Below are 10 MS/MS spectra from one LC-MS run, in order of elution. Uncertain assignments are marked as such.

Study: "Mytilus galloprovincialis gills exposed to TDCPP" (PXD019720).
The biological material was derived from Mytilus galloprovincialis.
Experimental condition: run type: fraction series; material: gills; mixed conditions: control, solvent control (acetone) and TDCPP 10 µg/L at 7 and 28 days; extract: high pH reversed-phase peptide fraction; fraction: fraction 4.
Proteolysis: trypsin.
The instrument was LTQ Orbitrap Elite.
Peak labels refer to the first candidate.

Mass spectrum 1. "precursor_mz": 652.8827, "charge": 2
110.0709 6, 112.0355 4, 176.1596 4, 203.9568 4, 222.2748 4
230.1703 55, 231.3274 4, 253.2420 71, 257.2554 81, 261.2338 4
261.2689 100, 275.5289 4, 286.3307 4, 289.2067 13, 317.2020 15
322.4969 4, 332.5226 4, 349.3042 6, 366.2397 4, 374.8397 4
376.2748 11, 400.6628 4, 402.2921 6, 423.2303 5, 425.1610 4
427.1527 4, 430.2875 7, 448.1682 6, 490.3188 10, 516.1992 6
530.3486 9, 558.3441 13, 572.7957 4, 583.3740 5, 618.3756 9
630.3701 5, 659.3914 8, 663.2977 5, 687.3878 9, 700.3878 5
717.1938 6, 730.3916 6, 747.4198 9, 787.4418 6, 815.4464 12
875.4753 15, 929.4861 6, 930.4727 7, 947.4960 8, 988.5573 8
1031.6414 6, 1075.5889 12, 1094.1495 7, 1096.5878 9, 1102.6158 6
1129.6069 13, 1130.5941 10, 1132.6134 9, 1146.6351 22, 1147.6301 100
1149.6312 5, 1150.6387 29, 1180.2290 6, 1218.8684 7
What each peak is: 376.2748 y1 +K(tmt), 490.3188 y2 +N, 618.3756 y3 +Q, 747.4198 y4 +E, 558.3441 b3 +(tmt)-TNL, 687.3878 b4 +E, 815.4464 b5 +Q, 929.4861 b6 +N, 730.3916 y4-NH3, 530.3486 a3, 659.3914 a4, 230.1703 cleaved tag
Matches:
1. (tmt)-TNLEQNK(tmt) 0.30

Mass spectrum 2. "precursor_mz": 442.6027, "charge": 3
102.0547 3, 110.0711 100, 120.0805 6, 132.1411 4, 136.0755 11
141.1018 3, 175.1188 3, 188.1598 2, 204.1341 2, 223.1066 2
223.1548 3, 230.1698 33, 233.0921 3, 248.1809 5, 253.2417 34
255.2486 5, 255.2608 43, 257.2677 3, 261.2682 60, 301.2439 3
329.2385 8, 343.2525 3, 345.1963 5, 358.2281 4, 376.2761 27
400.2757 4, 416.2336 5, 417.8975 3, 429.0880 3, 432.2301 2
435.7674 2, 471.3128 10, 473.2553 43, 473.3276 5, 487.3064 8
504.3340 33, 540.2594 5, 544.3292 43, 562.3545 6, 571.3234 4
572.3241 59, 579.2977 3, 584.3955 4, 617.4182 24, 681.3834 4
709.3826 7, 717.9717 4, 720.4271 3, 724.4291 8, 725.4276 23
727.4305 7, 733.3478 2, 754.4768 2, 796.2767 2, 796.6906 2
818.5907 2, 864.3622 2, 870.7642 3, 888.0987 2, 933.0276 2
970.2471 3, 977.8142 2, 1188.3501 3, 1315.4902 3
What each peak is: 376.2761 y1 +K(tmt), 504.3340 y2 +Q, 617.4182 y3 +L, 754.4768 y4 +H, 345.1963 b1 +(tmt)-D, 416.2336 b2 +A, 473.2553 b3 +G, 572.3241 b4 +V, 709.3826 b5 +H, 487.3064 y2-NH3, 544.3292 a4, 681.3834 a5, 110.0711 imm. H, 230.1698 cleaved tag
Matches:
1. (tmt)-DAGVHLQK(tmt) 0.98

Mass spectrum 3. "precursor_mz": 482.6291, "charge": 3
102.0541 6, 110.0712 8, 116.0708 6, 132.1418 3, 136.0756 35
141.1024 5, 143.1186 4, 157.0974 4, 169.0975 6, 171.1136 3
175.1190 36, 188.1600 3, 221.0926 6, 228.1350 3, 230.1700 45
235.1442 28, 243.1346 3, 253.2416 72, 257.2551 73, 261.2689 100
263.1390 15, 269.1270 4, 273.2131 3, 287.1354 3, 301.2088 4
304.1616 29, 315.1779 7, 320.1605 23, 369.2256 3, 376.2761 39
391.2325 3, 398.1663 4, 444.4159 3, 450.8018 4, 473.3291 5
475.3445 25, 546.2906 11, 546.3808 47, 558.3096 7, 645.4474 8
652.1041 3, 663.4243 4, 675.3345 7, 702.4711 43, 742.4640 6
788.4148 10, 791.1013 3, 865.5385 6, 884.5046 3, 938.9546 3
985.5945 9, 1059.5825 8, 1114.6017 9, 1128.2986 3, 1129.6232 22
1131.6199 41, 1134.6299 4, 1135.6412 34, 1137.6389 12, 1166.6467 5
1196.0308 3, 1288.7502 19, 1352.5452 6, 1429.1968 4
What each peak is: 175.1190 y1 +R, 304.1616 y2 +E, 546.2906 y4 +LE, 675.3345 y5 +E, 788.4148 y6 +I, 301.2088 b1 +(tmt)-A, 450.8018 b4 2+ +K(tmt)IE, 287.1354 y2-NH3, 273.2131 a1, 102.0541 imm. E, 230.1700 cleaved tag
Matches:
1. (tmt)-AK(tmt)IELEER 0.90

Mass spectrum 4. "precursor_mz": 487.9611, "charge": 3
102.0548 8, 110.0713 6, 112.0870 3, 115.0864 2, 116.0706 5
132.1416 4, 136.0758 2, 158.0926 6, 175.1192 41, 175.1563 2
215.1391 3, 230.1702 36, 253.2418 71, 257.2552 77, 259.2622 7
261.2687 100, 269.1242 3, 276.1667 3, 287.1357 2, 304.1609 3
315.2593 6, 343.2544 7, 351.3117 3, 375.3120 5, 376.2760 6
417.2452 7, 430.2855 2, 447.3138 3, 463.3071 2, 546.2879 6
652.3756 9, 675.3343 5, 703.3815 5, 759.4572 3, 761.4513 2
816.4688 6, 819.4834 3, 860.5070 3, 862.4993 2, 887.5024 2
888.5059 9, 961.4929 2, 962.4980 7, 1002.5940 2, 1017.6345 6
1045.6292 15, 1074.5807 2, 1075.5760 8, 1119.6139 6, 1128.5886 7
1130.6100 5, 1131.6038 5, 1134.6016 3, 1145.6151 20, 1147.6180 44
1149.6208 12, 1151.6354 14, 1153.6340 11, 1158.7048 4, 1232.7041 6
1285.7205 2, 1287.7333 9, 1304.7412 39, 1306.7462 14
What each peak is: 175.1192 y1 +R, 304.1609 y2 +E, 417.2452 y3 +I, 546.2879 y4 +E, 675.3343 y5 +E, 1119.6139 y7 +SK(tmt), 343.2544 b1 +(tmt)-L, 430.2855 b2 +S, 1045.6292 b5 +K(tmt)EE, 1158.7048 b6 +I, 158.0926 y1-NH3, 287.1357 y2-NH3, 315.2593 a1, 1017.6345 a5, 102.0548 imm. E, 112.0870 imm. R-NH3, 230.1702 cleaved tag
Matches:
1. (tmt)-LSK(tmt)EEIER 0.98

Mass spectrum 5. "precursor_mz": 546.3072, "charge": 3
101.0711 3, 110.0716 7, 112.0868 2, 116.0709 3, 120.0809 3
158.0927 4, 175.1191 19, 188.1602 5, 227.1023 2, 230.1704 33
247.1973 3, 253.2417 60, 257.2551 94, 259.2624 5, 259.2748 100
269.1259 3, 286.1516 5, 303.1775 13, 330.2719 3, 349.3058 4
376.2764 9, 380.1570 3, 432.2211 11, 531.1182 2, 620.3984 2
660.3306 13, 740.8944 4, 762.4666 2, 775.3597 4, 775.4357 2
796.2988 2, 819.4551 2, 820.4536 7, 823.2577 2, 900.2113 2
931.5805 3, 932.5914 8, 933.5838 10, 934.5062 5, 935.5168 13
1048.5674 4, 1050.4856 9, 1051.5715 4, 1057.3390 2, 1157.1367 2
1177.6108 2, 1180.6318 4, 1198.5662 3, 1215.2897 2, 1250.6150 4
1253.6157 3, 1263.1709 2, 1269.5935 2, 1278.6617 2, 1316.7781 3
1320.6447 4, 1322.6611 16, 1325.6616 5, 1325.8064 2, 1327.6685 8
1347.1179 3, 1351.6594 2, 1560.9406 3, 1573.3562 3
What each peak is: 175.1191 y1 +R, 303.1775 y2 +Q, 432.2211 y3 +E, 660.3306 y5 +LD, 775.3597 y6 +D, 1050.4856 y8 +FQ, 158.0927 y1-NH3, 286.1516 y2-NH3, 101.0711 imm. Q, 112.0868 imm. R-NH3, 120.0809 imm. F, 230.1704 cleaved tag
Matches:
1. (tmt)-K(tmt)FQDLDEQR 0.90

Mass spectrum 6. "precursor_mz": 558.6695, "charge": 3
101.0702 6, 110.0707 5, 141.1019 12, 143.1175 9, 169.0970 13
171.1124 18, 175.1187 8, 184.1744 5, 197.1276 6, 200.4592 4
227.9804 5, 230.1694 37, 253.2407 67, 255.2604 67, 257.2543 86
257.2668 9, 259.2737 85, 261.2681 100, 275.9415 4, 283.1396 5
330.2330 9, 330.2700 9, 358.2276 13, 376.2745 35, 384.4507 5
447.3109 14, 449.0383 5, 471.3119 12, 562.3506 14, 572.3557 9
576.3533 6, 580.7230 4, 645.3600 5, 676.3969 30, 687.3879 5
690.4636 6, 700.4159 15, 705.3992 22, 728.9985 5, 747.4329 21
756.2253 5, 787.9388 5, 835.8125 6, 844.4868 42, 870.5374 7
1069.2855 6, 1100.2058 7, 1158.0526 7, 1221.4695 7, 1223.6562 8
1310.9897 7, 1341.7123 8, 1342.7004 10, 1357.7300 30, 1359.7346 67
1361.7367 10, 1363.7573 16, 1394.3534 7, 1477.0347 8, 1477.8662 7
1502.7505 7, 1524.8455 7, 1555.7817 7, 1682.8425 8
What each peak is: 376.2745 y1 +K(tmt), 447.3109 y2 +A, 576.3533 y3 +E, 705.3992 y4 +E, 358.2276 b1 +(tmt)-Q, 471.3119 b2 +L, 572.3557 b3 +T, 700.4159 b4 +Q, 687.3879 y4-H2O, 330.2330 a1, 101.0702 imm. Q, 230.1694 cleaved tag
Matches:
1. (tmt)-QLTQLREEAK(tmt) 0.99

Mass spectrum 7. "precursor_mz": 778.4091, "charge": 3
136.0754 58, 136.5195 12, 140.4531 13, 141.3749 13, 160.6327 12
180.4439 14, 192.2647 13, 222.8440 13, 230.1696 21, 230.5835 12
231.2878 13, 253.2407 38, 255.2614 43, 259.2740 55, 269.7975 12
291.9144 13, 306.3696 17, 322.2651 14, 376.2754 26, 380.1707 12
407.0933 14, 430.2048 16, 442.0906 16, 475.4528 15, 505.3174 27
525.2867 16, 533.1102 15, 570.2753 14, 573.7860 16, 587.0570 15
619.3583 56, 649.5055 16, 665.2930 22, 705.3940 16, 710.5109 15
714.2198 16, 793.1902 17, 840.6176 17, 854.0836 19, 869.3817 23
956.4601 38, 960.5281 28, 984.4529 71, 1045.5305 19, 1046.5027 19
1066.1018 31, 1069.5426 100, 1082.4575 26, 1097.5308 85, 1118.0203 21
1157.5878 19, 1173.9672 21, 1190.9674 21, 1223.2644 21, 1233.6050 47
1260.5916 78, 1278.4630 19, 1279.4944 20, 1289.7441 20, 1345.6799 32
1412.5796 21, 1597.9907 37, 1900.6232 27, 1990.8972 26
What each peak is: 376.2754 y1 +K(tmt), 505.3174 y2 +E, 619.3583 y3 +N, 960.5281 y6 +NNL, 984.4529 b8, 1097.5308 b9 +I, 1260.5916 b10 +Y, 956.4601 a8, 1069.5426 a9, 136.0754 imm. Y, 230.1696 cleaved tag
Matches:
1. (ac)-MDIRPNQSIYINNLNEK(tmt) 0.90

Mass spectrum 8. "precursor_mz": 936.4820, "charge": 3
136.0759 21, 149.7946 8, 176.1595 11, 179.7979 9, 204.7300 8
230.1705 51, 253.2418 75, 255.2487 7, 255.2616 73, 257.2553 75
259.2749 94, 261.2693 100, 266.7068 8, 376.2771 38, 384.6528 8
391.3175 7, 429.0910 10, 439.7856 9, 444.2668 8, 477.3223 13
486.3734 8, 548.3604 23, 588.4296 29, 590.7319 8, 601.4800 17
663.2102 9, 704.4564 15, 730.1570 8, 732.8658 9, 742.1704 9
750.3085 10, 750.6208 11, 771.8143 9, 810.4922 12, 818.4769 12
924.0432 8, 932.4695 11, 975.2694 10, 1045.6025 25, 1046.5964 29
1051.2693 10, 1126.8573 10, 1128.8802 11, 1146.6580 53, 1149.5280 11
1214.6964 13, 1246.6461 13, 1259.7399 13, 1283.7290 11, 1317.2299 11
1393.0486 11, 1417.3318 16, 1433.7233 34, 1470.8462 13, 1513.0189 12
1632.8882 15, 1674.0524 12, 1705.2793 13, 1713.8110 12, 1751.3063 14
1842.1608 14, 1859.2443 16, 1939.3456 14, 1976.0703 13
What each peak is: 376.2771 y1 +K(tmt), 477.3223 y2 +T, 548.3604 y3 +A, 810.4922 y5 +YV, 1246.6461 y9, 444.2668 b2 +(tmt)-VD, 932.4695 b6-NH3, 136.0759 imm. Y, 230.1705 cleaved tag
Matches:
1. (tmt)-VDAYDRPELC(cam)LGSYEYVATK(tmt) 0.85

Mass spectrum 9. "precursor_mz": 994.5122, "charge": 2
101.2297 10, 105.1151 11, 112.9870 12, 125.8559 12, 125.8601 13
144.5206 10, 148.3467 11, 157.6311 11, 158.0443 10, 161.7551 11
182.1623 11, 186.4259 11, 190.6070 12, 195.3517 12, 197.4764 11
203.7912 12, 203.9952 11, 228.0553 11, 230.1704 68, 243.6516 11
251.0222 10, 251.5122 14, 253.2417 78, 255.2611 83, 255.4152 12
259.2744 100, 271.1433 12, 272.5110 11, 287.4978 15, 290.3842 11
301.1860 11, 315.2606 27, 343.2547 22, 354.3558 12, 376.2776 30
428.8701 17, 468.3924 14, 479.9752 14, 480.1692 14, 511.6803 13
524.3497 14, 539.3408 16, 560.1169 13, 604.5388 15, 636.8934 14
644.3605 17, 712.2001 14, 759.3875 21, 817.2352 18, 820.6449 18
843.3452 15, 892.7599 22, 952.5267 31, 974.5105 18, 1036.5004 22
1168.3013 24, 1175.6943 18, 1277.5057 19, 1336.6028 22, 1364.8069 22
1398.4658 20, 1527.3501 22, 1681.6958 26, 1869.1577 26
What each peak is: 376.2776 y1 +K(tmt), 539.3408 y2 +Y, 952.5267 y6, 343.2547 b1 +(tmt)-L, 644.3605 b3 +WD, 759.3875 b4 +D, 1036.5004 b6 +NY, 1336.6028 b9 +GEN, 315.2606 a1, 230.1704 cleaved tag
Matches:
1. (tmt)-LWDDNYGENLYK(tmt) 0.90

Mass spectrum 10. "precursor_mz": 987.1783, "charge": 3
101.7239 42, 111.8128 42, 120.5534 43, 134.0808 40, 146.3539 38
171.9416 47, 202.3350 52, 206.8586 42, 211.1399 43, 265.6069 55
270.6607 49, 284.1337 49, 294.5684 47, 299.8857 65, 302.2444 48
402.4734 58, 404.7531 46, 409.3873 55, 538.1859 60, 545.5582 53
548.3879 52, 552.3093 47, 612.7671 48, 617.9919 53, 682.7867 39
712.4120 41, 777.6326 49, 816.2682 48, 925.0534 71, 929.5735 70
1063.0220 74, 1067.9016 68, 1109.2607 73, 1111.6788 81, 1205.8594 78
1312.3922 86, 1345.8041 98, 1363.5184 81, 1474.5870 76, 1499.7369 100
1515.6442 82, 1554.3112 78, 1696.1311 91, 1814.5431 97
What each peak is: no assignments
Matches: unknown